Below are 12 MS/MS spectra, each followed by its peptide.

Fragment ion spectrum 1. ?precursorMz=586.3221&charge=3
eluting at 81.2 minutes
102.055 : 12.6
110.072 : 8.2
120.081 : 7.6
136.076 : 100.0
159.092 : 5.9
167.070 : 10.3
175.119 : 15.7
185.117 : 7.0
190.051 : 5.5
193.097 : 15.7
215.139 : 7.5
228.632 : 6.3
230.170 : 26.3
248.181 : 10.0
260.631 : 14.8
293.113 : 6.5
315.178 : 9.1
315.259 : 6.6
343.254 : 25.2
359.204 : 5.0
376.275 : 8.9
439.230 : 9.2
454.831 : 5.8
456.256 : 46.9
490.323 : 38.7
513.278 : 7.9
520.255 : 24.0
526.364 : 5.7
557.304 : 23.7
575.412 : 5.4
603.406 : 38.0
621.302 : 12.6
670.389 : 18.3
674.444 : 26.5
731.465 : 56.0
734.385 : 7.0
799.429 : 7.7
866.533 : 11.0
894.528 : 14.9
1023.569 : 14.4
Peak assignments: y1+ +R at 175.119; y4+ +PTM[Oxidation] at 520.255; y4++ at 260.631; y5+ +T at 621.302; y6+ +L at 734.385; b1+ +[TMT6plex]-L at 343.254; b2+ +F at 490.323; b3+ +L at 603.406; b4+ +A at 674.444; b5+ +G at 731.465; b6+ +Y at 894.528; b7+ +E at 1023.569; y3-CH4SO+ at 359.204; y4-CH4SO+ at 456.256; y4-CH4SO++ at 228.632; y5-CH4SO+ at 557.304; y6-CH4SO+ at 670.389; y7-CH4SO+ at 799.429; a1+ at 315.259; a3+ at 575.412; a6+ at 866.533; LT internal at 215.139; YE internal at 293.113; imm(E) at 102.055; imm(F) at 120.081; imm(Y) at 136.076; whole tag at 230.170
Suggested sequence: [TMT6plex]-LFLAGYELTPTM[Oxidation]R
Conf.: 99%

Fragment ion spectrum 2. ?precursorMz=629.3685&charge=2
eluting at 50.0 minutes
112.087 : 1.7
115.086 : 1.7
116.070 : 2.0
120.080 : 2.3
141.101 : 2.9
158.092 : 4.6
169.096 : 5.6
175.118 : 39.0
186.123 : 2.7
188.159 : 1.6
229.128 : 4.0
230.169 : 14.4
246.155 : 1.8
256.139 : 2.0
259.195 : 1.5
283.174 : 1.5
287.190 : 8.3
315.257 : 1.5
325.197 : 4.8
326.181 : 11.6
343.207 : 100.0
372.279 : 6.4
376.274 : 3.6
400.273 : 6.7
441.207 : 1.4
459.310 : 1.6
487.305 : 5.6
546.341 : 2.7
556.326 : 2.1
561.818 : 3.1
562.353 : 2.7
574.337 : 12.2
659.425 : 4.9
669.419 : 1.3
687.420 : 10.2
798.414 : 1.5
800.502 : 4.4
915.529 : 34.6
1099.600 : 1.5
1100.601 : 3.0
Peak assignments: y1+ +R at 175.118; y2+ +A at 246.155; y3+ +P at 343.207; b1+ +[TMT6plex]-G at 287.190; b2+ +L at 400.273; b3+ +S at 487.305; b4+ +S at 574.337; b5+ +I at 687.420; b6+ +L at 800.502; b7+ +D at 915.529; y1-NH3+ at 158.092; y2-NH3+ at 229.128; y3-H2O+ at 325.197; y3-NH3+ at 326.181; y4-NH3+ at 441.207; b4-H2O+ at 556.326; a1+ at 259.195; a2+ at 372.279; a3+ at 459.310; a4+ at 546.341; a5+ at 659.425; PA-CO internal at 141.101; PA internal at 169.096; imm(R-NH3) at 112.087; whole tag at 230.169
Suggested sequence: [TMT6plex]-GLSSILDPAR
Conf.: 99%

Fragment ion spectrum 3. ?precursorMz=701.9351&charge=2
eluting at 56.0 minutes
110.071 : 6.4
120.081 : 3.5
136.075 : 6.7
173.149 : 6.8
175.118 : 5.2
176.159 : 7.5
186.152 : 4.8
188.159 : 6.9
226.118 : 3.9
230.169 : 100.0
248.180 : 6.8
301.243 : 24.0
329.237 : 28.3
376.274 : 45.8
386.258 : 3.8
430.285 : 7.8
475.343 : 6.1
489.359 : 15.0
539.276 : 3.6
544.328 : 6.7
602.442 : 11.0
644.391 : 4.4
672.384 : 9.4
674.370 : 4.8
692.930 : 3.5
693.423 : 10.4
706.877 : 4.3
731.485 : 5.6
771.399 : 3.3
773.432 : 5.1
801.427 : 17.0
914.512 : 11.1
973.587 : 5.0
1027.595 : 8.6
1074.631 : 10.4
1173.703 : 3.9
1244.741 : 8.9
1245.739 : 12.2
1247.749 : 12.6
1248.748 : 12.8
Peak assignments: y1+ +K[TMT6plex] at 376.274; y2+ +L at 489.359; y3+ +L at 602.442; y4+ +E at 731.485; y6+ +NQ at 973.587; y7+ +T at 1074.631; b1+ +[TMT6plex]-V at 329.237; b2+ +T at 430.285; b3+ +N at 544.328; b4+ +Q at 672.384; b5+ +E at 801.427; b6+ +L at 914.512; b7+ +L at 1027.595; a1+ at 301.243; a4+ at 644.391; a5+ at 773.432; precursor-H2O++ at 692.930; precursor-NH3++ at 693.423; whole tag at 230.169
Suggested sequence: [TMT6plex]-VTNQELLK[TMT6plex]
Conf.: 99%

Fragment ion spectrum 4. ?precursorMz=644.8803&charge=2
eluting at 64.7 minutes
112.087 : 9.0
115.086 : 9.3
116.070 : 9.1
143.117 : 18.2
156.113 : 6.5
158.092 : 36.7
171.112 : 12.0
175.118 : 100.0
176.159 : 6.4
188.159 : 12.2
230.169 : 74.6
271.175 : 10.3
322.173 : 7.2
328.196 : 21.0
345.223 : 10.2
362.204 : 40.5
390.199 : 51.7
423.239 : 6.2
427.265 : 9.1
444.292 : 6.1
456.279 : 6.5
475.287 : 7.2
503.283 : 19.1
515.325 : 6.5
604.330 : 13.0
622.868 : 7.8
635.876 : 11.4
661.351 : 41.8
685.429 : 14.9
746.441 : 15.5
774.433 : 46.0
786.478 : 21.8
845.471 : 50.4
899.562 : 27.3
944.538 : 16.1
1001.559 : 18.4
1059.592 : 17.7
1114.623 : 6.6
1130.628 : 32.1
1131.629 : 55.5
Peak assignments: y1+ +R at 175.118; y3+ +GL at 345.223; y4+ +V at 444.292; y5+ +A at 515.325; y7+ +GL at 685.429; y8+ +T at 786.478; y9+ +L at 899.562; b1+ +[TMT6plex]-C[Carbamidomethyl] at 390.199; b2+ +L at 503.283; b3+ +T at 604.330; b4+ +G at 661.351; b5+ +L at 774.433; b6+ +A at 845.471; b7+ +V at 944.538; b8+ +G at 1001.559; y1-NH3+ at 158.092; y2-NH3+ at 271.175; y3-NH3+ at 328.196; y4-NH3+ at 427.265; a1+ at 362.204; a2+ at 475.287; a5+ at 746.441; precursor-H2O++ at 635.876; GL-CO internal at 143.117; GL internal at 171.112; imm(R-NH3) at 112.087; whole tag at 230.169
Suggested sequence: [TMT6plex]-C[Carbamidomethyl]LTGLAVGLR
Conf.: 99%

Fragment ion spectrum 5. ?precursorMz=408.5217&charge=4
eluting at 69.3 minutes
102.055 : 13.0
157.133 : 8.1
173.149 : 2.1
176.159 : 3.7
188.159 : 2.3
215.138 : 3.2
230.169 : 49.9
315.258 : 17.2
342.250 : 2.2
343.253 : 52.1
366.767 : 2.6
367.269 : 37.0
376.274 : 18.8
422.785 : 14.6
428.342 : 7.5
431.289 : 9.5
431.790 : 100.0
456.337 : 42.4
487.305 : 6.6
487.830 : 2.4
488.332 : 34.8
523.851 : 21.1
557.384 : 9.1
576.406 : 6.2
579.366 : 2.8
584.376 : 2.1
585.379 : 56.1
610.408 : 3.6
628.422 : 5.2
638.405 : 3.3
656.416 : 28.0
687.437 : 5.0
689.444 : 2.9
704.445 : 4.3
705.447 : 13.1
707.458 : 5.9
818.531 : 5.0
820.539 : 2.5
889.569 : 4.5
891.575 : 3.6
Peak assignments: y1+ +K[TMT6plex] at 376.274; y2++ +K[TMT6plex] at 367.269; y3++ +E at 431.790; y4++ +I at 488.332; y5++ +A at 523.851; b1+ +[TMT6plex]-L at 343.253; b2+ +L at 456.337; b3+ +E at 585.379; b4+ +A at 656.416; y3-H2O++ at 422.785; y6-H2O++ at 579.366; b4-H2O+ at 638.405; a1+ at 315.258; a2+ at 428.342; a3+ at 557.384; a4+ at 628.422; EK[TMT6plex] internal at 487.305; imm(E) at 102.055; whole tag at 230.169
Suggested sequence: [TMT6plex]-LLEAIEK[TMT6plex]K[TMT6plex]
Conf.: 99%

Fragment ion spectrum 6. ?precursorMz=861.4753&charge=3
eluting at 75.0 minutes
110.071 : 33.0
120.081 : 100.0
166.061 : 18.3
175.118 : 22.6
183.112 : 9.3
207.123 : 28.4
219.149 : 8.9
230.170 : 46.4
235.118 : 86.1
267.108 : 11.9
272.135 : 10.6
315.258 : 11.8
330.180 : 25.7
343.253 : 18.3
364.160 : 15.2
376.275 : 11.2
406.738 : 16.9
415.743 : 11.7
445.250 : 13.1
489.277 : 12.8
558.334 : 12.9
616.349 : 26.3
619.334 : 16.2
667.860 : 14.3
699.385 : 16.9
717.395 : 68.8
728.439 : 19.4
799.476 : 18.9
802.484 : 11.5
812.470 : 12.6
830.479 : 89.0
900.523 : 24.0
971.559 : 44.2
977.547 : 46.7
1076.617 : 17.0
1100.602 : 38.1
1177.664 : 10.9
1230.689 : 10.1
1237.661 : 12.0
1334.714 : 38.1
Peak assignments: y1+ +R at 175.118; y4+ +GVN at 445.250; y5+ +I at 558.334; y7+ +GI at 728.439; y8+ +A at 799.476; y9+ +T at 900.523; y10+ +A at 971.559; y11+ +E at 1100.602; y12+ +H at 1237.661; y12++ at 619.334; y13+ +P at 1334.714; y13++ at 667.860; b1+ +[TMT6plex]-I at 343.253; b4+ +SGE at 616.349; b5+ +T at 717.395; b6+ +I at 830.479; b7+ +F at 977.547; b8+ +V at 1076.617; b9+ +T at 1177.664; y2-NH3+ at 272.135; b5-H2O+ at 699.385; b6-H2O+ at 812.470; b10-H2O+ at 1230.689; a1+ at 315.258; a6+ at 802.484; PH-CO internal at 207.123; PH internal at 235.118; HE internal at 267.108; PHE internal at 364.160; imm(H) at 110.071; imm(F) at 120.081; whole tag at 230.170
Suggested sequence: [TMT6plex]-ISGETIFVTAPHEATAGIIGVNR
Conf.: 99%

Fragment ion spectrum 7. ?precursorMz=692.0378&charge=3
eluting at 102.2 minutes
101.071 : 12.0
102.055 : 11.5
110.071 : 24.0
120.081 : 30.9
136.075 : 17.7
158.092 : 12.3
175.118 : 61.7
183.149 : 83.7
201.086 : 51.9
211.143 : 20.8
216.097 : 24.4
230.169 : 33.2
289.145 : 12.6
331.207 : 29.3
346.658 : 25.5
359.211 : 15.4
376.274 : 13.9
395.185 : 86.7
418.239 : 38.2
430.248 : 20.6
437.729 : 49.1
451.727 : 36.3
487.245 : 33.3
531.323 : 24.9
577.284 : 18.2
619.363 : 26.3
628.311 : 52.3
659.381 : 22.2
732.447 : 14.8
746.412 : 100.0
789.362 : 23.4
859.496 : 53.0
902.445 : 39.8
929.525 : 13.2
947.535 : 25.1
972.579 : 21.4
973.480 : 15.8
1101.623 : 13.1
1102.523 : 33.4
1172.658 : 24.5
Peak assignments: y1+ +R at 175.118; y3+ +GV at 331.207; y4+ +S at 418.239; y5+ +L at 531.323; y6+ +Q at 659.381; y7+ +S at 746.412; y8+ +L at 859.496; y9+ +L at 972.579; y10+ +E at 1101.623; y11+ +A at 1172.658; b1+ +[TMT6plex]-E at 359.211; b2+ +A at 430.248; b3+ +M[Oxidation] at 577.284; b5+ +DP at 789.362; b6+ +I at 902.445; b7+ +A at 973.480; b8+ +E at 1102.523; y1-NH3+ at 158.092; b4-CH4SO+ at 628.311; PI-CO internal at 183.149; AE internal at 201.086; PI internal at 211.143; SQ internal at 216.097; imm(Q) at 101.071; imm(E) at 102.055; whole tag at 230.169
Suggested sequence: [TMT6plex]-EAM[Oxidation]DPIAELLSQLSGVR
Conf.: 99%

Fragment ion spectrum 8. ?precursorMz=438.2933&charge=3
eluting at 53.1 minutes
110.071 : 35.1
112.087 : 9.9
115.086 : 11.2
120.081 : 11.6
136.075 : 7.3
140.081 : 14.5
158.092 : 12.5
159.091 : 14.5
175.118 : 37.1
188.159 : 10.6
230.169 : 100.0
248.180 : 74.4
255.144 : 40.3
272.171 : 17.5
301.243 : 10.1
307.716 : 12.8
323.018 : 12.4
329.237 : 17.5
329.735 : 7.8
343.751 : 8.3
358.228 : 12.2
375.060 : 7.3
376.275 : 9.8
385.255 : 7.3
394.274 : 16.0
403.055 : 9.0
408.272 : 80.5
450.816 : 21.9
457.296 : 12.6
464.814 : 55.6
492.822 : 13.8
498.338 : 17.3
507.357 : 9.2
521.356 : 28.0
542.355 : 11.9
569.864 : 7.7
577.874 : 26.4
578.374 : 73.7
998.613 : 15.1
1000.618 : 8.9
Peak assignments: y1+ +R at 175.118; y2+ +P at 272.171; y3+ +L at 385.255; y4+ +I at 498.338; y6++ +K[TMT6plex]E at 492.822; b1+ +[TMT6plex]-V at 329.237; b2++ +K[TMT6plex] at 343.751; b3++ +E at 408.272; b4++ +I at 464.814; b5++ +L at 521.356; y1-NH3+ at 158.092; y2-NH3+ at 255.144; a1+ at 301.243; imm(R-NH3) at 112.087; whole tag at 230.169
Suggested sequence: [TMT6plex]-VK[TMT6plex]EILPR
Conf.: 99%

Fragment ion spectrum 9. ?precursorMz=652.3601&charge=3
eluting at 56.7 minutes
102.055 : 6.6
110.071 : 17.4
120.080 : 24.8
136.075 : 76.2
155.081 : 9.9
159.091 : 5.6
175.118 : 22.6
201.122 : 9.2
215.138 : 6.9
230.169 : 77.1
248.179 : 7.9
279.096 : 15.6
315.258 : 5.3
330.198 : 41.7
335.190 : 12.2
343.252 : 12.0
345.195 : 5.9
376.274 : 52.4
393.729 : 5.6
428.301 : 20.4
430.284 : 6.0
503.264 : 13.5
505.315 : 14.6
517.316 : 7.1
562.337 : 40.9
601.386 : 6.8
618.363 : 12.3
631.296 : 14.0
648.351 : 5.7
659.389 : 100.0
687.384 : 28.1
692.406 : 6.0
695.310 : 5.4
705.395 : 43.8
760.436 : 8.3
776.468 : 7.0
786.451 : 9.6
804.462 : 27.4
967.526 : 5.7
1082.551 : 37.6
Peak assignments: y1+ +K[TMT6plex] at 376.274; y2+ +E at 505.315; y3+ +G at 562.337; y4+ +P at 659.389; y4++ at 330.198; y5+ +T at 760.436; b1+ +[TMT6plex]-L at 343.252; b2+ +S at 430.284; b3+ +S at 517.316; b4+ +T at 618.363; b5+ +S at 705.395; b6+ +V at 804.462; b7+ +Y at 967.526; b8+ +D at 1082.551; b5-H2O+ at 687.384; b6-H2O+ at 786.451; a1+ at 315.258; a6+ at 776.468; PG internal at 155.081; LT internal at 215.138; YD internal at 279.096; imm(E) at 102.055; imm(Y) at 136.075; whole tag at 230.169
Suggested sequence: [TMT6plex]-LSSTSVYDLTPGEK[TMT6plex]
Conf.: 99%

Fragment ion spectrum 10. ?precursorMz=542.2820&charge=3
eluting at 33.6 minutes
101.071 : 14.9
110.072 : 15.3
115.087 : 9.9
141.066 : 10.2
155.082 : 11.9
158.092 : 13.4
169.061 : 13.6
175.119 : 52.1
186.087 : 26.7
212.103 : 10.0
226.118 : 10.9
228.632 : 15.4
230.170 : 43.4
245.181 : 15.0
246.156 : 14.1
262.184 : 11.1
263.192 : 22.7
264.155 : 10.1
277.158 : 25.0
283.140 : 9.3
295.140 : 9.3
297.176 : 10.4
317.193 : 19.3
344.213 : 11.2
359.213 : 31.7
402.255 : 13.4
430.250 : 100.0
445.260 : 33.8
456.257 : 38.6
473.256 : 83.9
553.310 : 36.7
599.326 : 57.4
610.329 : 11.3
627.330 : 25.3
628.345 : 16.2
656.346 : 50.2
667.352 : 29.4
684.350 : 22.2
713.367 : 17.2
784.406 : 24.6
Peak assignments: y1+ +R at 175.119; y2+ +A at 246.156; y3+ +A at 317.193; y6+ +GPQ at 599.326; y8+ +GQ at 784.406; b1+ +[TMT6plex]-E at 359.213; b2+ +A at 430.250; b4+ +PE at 656.346; b5+ +G at 713.367; y1-NH3+ at 158.092; a2+ at 402.255; GP internal at 155.082; GQ internal at 186.087; PQ internal at 226.118; QGP internal at 283.140; imm(Q) at 101.071; whole tag at 230.170
Suggested sequence: [TMT6plex]-EAPEGQGQGPQAAR
Conf.: 90%

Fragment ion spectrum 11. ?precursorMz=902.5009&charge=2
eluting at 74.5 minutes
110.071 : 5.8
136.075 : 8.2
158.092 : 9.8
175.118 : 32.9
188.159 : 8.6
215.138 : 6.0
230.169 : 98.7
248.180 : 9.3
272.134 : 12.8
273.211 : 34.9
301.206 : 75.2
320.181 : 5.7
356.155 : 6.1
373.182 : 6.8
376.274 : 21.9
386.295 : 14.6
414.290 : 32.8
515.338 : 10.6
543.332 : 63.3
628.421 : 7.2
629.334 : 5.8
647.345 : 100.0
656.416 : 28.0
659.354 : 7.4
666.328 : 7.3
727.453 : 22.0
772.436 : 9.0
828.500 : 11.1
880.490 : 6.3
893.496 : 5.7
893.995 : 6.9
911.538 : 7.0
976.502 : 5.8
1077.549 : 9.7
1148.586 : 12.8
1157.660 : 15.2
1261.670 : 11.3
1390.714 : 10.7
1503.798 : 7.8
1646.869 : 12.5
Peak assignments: y1+ +R at 175.118; y6+ at 647.345; y9+ +TLD at 976.502; y10+ +T at 1077.549; y11+ +A at 1148.586; y12+ +L at 1261.670; y13+ +E at 1390.714; y14+ +I at 1503.798; b1+ +[TMT6plex]-A at 301.206; b2+ +I at 414.290; b3+ +E at 543.332; b4+ +L at 656.416; b5+ +A at 727.453; b6+ +T at 828.500; b9+ +TLD at 1157.660; y1-NH3+ at 158.092; y2-NH3+ at 272.134; y3-NH3+ at 373.182; y6-H2O+ at 629.334; b7-H2O+ at 911.538; a1+ at 273.211; a2+ at 386.295; a3+ at 515.338; a4+ at 628.421; precursor-H2O++ at 893.496; precursor-NH3++ at 893.995; TL internal at 215.138; whole tag at 230.169
Suggested sequence: [TMT6plex]-AIELATTLDGSLTNR
Conf.: 99%

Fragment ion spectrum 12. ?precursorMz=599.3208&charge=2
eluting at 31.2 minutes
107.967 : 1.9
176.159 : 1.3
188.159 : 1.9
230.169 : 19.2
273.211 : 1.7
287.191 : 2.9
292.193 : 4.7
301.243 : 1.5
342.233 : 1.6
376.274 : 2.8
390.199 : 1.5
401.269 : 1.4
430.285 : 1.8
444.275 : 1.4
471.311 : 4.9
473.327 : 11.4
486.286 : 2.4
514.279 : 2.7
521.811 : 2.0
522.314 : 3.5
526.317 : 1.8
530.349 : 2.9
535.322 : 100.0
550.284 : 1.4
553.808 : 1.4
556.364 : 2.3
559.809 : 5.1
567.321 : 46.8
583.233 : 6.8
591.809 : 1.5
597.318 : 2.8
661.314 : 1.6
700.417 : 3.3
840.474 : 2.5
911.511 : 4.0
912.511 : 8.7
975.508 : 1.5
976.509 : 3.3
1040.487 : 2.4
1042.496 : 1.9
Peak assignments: y1+ +K[TMT6plex] at 376.274; y2+ +P at 473.327; b1+ +[TMT6plex]-G at 287.191; y3-CH4SO+ at 556.364; y5-CH4SO+ at 700.417; b4-CH4SO+ at 514.279; b5-CH4SO+ at 661.314; precursor-CH4SO++ at 567.321; whole tag at 230.169
Suggested sequence: [TMT6plex]-GM[Oxidation]GSM[Oxidation]PK[TMT6plex]
Conf.: 90%

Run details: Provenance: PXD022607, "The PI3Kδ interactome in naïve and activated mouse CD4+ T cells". Material from Mus musculus was analysed. Enzymatic digestion was performed using trypsin. Instrument: Q Exactive Plus; fragmentation: HCD.